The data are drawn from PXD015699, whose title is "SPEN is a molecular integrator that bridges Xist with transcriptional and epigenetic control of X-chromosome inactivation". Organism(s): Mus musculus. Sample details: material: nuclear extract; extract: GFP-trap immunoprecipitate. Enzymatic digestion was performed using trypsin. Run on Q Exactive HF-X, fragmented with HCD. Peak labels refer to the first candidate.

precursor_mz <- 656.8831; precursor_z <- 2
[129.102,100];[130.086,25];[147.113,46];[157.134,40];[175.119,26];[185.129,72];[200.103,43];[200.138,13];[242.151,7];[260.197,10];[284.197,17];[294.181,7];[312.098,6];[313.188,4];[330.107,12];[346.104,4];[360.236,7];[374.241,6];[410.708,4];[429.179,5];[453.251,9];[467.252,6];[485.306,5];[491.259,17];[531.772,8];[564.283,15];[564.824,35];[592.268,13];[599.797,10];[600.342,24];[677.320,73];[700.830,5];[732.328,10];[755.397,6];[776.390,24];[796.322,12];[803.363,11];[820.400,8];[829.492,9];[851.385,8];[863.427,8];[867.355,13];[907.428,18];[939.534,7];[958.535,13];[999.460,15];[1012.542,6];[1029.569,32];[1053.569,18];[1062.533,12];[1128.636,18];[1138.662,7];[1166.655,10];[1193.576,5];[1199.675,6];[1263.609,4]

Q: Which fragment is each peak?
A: 129.10 = y1-18; 130.09 = y1-17; 147.11 = y1; 157.13 = a2; 185.13 = b2; 242.15 = int. AVA; 260.20 = y2; 284.20 = b3; 374.24 = y3; 564.82 = y10(2+); 600.34 = y11(2+); 829.49 = y7; 939.53 = b9; 958.54 = y8; 1012.54 = y9-17; 1029.57 = y9; 1053.57 = b10; 1128.64 = y10; 1138.66 = a11; 1166.66 = b11; 1199.68 = y11

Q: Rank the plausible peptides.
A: LAVAEVRAENLK (very high, 99%)

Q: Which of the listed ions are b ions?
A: b2, b3, b9, b10 and b11.